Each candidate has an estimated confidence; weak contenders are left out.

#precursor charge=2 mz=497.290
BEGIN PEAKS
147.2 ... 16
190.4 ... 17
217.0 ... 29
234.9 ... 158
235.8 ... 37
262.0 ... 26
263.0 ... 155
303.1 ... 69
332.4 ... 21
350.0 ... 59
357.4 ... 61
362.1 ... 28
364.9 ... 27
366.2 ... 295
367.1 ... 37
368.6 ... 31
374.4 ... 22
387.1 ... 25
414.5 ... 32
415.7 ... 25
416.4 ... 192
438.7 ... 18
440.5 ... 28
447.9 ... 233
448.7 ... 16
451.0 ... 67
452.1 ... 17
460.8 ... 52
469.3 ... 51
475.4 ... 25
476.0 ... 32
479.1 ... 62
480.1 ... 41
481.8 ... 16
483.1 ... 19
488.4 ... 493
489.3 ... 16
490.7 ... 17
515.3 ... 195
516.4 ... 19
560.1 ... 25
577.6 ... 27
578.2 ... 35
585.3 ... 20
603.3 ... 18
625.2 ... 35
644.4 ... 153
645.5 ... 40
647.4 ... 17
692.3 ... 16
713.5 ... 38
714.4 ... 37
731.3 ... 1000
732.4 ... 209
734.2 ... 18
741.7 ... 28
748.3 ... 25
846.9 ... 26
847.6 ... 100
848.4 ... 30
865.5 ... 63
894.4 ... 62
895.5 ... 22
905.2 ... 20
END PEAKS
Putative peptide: VYSEVIRK (prob. 99%)
Modifications: none
Chemical formula: C45H76N12O13
Taxon: Trichococcus patagoniensis
Measured neutral mass: 992.565 Da
Labelled peaks: 263.0: b2, 303.1: y2, 366.2: y6++, 416.4: y3, 447.9: y7++, 479.1: b4, 488.4: precursor-H2O++, 515.3: y4, 516.4: y4 isotope, 560.1: b5-H2O, 578.2: b5, 644.4: y5, 645.5: y5 isotope, 731.3: y6, 732.4: y6 isotope, 847.6: b7, 848.4: b7 isotope, 894.4: y7, 895.5: y7 isotope

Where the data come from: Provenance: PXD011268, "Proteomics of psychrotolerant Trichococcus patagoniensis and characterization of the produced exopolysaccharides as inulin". The sample comes from Trichococcus patagoniensis. Recorded for this sample: strain: DSM 18806T; material: cells; treatment: growth at 30 °C; extract: French press lysate, in-gel tryptic digest; fraction: gel slice a. The proteins had been digested by trypsin. The peptide ions were fragmented by CID; the mass spectrometer was LTQ Orbitrap. The fragment scans are low resolution (about ±0.5 m/z).